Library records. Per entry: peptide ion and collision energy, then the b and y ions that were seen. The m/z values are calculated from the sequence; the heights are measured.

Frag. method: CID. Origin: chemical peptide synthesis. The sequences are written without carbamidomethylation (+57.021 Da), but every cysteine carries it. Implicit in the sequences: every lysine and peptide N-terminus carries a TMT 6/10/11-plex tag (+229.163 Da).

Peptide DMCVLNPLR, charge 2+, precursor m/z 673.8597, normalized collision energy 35
288.203 1 y2
345.197 37 b1
385.256 17 y3
436.245 2 y7++
476.238 13 b2
499.299 14 y4
501.765 2 y8++
612.383 19 y5
636.268 36 b3
711.451 13 y6
735.337 55 b4
848.421 59 b5
871.482 24 y7
962.464 100 b6
1002.522 55 y8
1059.516 10 b7
1172.600 24 b8

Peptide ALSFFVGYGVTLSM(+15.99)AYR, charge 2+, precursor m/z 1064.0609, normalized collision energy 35
301.207 4 b1
414.291 26 b2
501.323 30 b3
643.287 9 y5
648.392 30 b4
756.371 13 y6
795.460 74 b5
857.419 22 y7
894.529 100 b6
951.550 43 b7
956.487 17 y8
1013.508 26 y9
1114.613 35 b8
1171.635 22 b9
1176.572 22 y10
1233.593 70 y11
1270.703 30 b10
1332.662 26 y12
1371.751 13 b11
1479.730 22 y13
1484.835 9 b12
1571.867 9 b13
1626.798 13 y14
1713.830 22 y15
1826.915 9 y16
1953.003 9 b16

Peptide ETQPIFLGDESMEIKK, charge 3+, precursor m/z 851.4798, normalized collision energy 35
359.213 15 b1
367.270 3 y2++
376.276 33 y1
423.812 7 y3++
460.260 12 b2
488.334 7 y4++
553.854 8 y5++
588.319 53 b3
597.370 24 y6++
661.891 69 y7++
685.372 4 b4
719.405 10 y8++
733.534 25 y2
747.916 27 y9++
798.456 34 b5
804.458 22 y10++
877.992 22 y11++
934.534 8 y12++
945.524 30 b6
975.660 14 y4
983.060 100 y13++
1047.089 9 y14++
1058.608 43 b7
1089.082 16 b15++
1097.613 27 y15++
1106.701 9 y5
1115.630 4 b8
1193.733 9 y6
1230.657 24 b9
1322.775 5 y7
1359.699 9 b10
1437.802 1 y8
1446.731 4 b11
1494.824 12 y9
1607.908 4 y10
1706.814 2 b13
1819.899 1 b14
1868.060 1 y12

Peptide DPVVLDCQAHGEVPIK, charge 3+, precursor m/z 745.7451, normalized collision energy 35
345.197 16 b1
376.276 15 y1
489.360 3 y2
504.806 12 y7++
540.324 2 y8++
541.318 7 b3
586.413 100 y3
640.387 15 b4
682.845 18 b10++
684.369 26 y10++
685.481 31 y4
711.356 11 b11++
753.471 8 b5
775.877 86 b12++
798.424 4 y12++
814.524 10 y5
825.411 87 b13++
847.958 3 y13++
868.498 31 b6
871.545 43 y6
873.938 4 b14++
897.493 1 y14++
930.480 5 b15++
946.019 29 y15++
1008.604 11 y7
1028.528 3 b7
1079.641 3 y8
1156.587 7 b8
1207.700 2 y9
1227.624 24 b9